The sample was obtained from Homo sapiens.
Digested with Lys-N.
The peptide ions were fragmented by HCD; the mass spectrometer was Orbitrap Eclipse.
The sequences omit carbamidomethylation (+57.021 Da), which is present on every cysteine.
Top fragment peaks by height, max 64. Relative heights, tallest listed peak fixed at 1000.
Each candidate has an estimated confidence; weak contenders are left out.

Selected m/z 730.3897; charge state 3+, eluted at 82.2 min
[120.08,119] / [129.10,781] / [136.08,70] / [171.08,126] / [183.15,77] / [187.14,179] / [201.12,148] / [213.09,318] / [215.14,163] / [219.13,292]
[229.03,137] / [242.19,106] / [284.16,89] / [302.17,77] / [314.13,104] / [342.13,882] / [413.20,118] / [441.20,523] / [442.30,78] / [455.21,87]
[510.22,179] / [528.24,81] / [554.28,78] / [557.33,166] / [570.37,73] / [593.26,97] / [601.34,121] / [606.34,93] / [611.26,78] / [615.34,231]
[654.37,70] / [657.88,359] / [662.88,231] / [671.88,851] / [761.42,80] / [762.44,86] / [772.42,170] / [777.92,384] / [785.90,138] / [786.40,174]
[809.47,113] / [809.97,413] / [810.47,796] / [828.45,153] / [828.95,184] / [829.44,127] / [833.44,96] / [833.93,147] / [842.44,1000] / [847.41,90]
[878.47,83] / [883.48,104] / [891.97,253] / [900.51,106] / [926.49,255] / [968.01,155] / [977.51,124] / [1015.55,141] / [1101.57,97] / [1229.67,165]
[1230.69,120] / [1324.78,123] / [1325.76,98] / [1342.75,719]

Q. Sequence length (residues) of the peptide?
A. Number of residues: 20.

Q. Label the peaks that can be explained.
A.
mz,ion
187.14,internal TL-CO
201.12,y2-H2O
213.09,internal PD
215.14,internal TL
219.13,y2
242.19,b2
302.17,y3-H2O
342.13,internal PDE
441.20,internal PDEV
442.30,b4
455.21,internal LPDE
557.33,b5
606.34,b11-H2O++
615.34,b11++
662.88,b12-H2O++
671.88,b12++
772.42,b7
777.92,b14++
833.44,b15-H2O++
833.93,b15-NH3++
842.44,b15++
847.41,y8
883.48,b8-NH3
891.97,b16++
900.51,b8
926.49,b17-H2O++
1229.67,b11
1342.75,b12

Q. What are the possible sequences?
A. KLSLDNTKDTLLPDEVSTLS (prob. 0.99)

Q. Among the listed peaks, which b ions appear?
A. b2, b4, b5, b7, b8, b11, b12, b14, b15 and b16.

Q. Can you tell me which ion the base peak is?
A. The peak at m/z 842.44 belongs to b15++, i.e. the first 15 residues (KLSLDNTKDTLLPDE), charge 2+.

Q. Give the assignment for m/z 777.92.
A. The peak at m/z 777.92 is the ion b14++, which here means the first 14 residues (KLSLDNTKDTLLPD), charge 2+.

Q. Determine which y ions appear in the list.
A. y2 and y8.